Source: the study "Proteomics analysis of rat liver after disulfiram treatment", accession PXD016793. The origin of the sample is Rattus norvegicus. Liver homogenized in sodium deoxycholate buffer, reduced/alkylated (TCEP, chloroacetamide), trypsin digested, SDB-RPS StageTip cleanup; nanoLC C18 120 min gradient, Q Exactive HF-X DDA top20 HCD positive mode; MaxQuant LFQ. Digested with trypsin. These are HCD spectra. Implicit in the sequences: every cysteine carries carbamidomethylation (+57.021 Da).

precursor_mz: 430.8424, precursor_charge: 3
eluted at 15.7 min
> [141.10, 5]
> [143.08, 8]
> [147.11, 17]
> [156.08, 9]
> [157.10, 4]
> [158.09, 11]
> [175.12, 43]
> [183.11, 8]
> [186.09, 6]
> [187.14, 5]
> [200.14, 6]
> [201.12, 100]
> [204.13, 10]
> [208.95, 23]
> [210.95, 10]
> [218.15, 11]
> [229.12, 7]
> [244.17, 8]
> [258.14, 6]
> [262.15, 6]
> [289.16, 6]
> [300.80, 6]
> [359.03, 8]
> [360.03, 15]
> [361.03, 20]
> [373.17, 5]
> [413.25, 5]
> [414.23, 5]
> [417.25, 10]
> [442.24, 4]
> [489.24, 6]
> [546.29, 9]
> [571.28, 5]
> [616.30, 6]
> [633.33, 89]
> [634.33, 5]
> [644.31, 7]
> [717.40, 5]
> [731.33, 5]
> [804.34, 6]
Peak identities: {"y(1) +R": 175.12, "y(2) +S": 262.15, "y(6)": 644.31, "y(7) +C": 804.34, "b(2) +AA": 143.08, "y(1)-NH3": 158.09}
Best candidate: AAGDGDCGSTHSR
Match probability: 90%
PTMs: only the fixed ones; Formula: C47H75N19O22S; Monoisotopic mass: 1289.5055 Da; Precursor error: -0.1 ppm; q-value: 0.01; Protein's organism: Rattus norvegicus; Observed mass: 1289.505 Da; Residues the ladder does not order: G3-D6, G8-H11